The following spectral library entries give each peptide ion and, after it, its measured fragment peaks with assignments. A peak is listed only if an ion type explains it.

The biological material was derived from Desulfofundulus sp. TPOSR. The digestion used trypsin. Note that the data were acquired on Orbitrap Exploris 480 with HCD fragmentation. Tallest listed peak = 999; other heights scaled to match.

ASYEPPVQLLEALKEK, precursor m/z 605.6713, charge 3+
	m=101.072;h=50 [immonium Q]
	m=102.056;h=44 [immonium E]
	m=129.103;h=123 [y1-H2O]
	m=131.082;h=71 [a2]
	m=136.076;h=376 [immonium Y]
	m=147.113;h=28 [y1]
	m=159.078;h=55 [b2]
	m=169.135;h=51 [int(PV-CO)]
	m=197.130;h=35 [int(PV)]
	m=223.111;h=50 [int(SY-CO)]
	m=251.106;h=38 [int(SY)]
	m=258.146;h=23 [y2-H2O]
	m=265.120;h=74 [int(YE-CO)]
	m=276.158;h=39 [y2]
	m=293.115;h=63 [int(YE)]
	m=304.131;h=93 [b3-H2O]
	m=325.188;h=29 [int(PVQ)]
	m=422.243;h=27 [int(PPVQ)]
	m=588.377;h=31 [y5]
	m=634.386;h=88 [y11++]
	m=673.911;h=35 [y12-H2O++]
	m=674.413;h=53 [y12-H2O++ iso1]
	m=682.914;h=999 [y12++]
	m=717.421;h=61 [y6]
	m=830.504;h=61 [y7]
	m=943.581;h=73 [y8]
	m=944.576;h=77 [y8 iso1]
	m=1267.775;h=52 [y11]
	m=1364.836;h=30 [y12]
Chance of being right: 0.99

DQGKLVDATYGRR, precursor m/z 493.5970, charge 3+
	m=136.076;h=28 [immonium Y]
	m=175.120;h=142 [y1]
	m=185.165;h=80 [int(LV-CO)]
	m=186.125;h=123 [int(GK)]
	m=213.161;h=32 [int(LV)]
	m=226.083;h=32 [b2-H2O]
	m=227.067;h=80 [b2-NH3]
	m=244.094;h=148 [b2]
	m=362.200;h=435 [y6++]
	m=371.216;h=40 [y3-NH3]
	m=412.569;h=29 [y11+++]
	m=419.714;h=94 [y7++]
	m=455.255;h=54 [y12+++]
	m=469.248;h=248 [y8++]
	m=487.591;h=45 [p-H2O+++]
	m=487.924;h=133 [p-NH3+++]
	m=517.277;h=29 [y9-NH3++]
	m=525.790;h=621 [y9++]
	m=551.308;h=28 [y4]
	m=589.838;h=148 [y10++]
	m=609.343;h=43 [y11-H2O++]
	m=609.835;h=58 [y11-NH3++]
	m=618.349;h=999 [y11++]
	m=673.862;h=52 [y12-NH3++]
	m=723.387;h=61 [y6]
	m=756.394;h=35 [b7]
	m=821.394;h=37 [y7-NH3]
	m=838.423;h=33 [y7]
Chance of being right: 0.99